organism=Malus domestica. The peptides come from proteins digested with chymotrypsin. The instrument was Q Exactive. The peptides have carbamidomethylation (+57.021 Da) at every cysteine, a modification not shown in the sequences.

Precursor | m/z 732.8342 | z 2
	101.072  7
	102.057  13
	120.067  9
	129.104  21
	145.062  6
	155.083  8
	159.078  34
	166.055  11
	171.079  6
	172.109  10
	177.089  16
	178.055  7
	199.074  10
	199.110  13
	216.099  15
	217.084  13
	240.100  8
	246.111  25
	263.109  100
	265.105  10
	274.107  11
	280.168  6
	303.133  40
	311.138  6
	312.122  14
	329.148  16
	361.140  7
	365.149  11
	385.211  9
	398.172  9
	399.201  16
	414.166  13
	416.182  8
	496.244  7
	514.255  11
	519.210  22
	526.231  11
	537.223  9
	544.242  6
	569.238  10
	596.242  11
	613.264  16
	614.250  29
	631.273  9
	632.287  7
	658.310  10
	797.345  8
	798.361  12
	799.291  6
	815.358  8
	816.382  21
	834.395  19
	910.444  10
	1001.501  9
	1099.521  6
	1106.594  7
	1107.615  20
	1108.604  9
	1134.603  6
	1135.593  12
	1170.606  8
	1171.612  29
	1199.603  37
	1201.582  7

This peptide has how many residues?
Length: 15 residues.

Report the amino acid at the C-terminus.
Threonine, written T.

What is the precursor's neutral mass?
Taking the proton mass 1.00728 off the m/z and then multiplying by 2 gives 1463.654 Da.

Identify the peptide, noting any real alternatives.
QAESQSPSLSEGSGT [0.99]

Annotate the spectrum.
120.067	y1
177.089	y2
537.223	y6
834.395	y9
329.148	b3
416.182	b4
544.242	b5
631.273	b6
815.358	b8
102.057	y1-18
159.078	y2-18
246.111	y3-18
303.133	y4-18
519.210	y6-18
632.287	y7-18
816.382	y9-18
311.138	b3-18
312.122	b3-17
398.172	b4-18
526.231	b5-18
613.264	b6-18
614.250	b6-17
797.345	b8-18
910.444	b9-18
101.072	a1
172.109	a2
145.062	int. GS
199.074	int. ES-18
216.099	int. SQ
217.084	int. ES
274.107	int. SEG
361.140	int. SEGS
385.211	int. SPSL
514.255	int. PSLSE

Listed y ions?
y1, y2, y6 and y9.